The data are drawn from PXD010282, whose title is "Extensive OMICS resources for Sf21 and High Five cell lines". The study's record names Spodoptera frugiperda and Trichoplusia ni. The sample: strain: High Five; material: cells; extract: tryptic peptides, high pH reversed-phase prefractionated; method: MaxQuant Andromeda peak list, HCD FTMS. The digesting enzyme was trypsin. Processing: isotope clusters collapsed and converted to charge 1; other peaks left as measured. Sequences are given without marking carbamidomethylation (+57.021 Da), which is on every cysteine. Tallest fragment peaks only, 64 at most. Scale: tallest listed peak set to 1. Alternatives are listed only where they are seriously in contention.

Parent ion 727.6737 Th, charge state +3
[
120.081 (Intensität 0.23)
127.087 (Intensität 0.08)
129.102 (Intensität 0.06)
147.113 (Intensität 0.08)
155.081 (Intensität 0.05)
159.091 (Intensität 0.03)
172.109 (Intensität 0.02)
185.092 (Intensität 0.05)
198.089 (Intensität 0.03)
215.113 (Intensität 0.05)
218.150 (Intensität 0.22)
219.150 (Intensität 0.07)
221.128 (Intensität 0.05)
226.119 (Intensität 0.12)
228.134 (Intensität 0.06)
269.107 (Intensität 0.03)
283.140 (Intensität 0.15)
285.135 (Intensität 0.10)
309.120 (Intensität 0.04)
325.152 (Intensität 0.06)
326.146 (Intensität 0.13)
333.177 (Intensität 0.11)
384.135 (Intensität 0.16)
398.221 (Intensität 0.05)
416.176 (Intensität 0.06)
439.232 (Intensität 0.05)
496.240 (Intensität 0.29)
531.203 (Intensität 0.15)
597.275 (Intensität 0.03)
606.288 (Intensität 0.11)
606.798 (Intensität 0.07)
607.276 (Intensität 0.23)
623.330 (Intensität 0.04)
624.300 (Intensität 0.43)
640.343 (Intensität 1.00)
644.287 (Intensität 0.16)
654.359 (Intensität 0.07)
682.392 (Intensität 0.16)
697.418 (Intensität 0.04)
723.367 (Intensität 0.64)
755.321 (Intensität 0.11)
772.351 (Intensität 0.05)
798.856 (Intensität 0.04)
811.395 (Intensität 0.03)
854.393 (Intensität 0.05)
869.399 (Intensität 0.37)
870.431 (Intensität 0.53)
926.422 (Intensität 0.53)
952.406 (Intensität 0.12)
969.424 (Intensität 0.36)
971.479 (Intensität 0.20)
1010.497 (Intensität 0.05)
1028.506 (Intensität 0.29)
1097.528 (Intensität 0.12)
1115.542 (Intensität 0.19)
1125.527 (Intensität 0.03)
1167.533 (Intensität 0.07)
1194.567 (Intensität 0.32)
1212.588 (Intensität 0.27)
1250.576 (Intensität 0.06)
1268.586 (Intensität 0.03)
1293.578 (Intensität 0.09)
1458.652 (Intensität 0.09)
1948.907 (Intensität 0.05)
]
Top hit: [Carbamyl]-GPQLFHMDPSGTFVQYDAK
Reliability: 75%
Alternatives: nothing close
Observed mass: 2179.999 Da
Marked peaks: y1 147.113; y2 218.150; y3 333.177; y4 496.240; y5 624.300; y7 870.431; y8 971.479; y9 1028.506; y10 1115.542; y11 1212.588; y11^2 606.798; b2 198.089; b3 326.146; b4 439.232; b6 723.367; b7 854.393; b8 969.424; b13 1458.652; y1-H2O 129.102; y5-H2O 606.288; y5-NH3 607.276; y9-H2O 1010.497; y10-H2O 1097.528; y11-H2O 1194.567; b3-NH3 309.120; b8-NH3 952.406; b12-H2O 1293.578; internal PS 185.092; internal PQ 226.119; internal VQ 228.134; internal HM 269.107; internal FH 285.135; internal HMD 384.135; internal LFH 398.221; internal FHM 416.176; internal FHMD 531.203; internal PQLFH 623.330; imm. F 120.081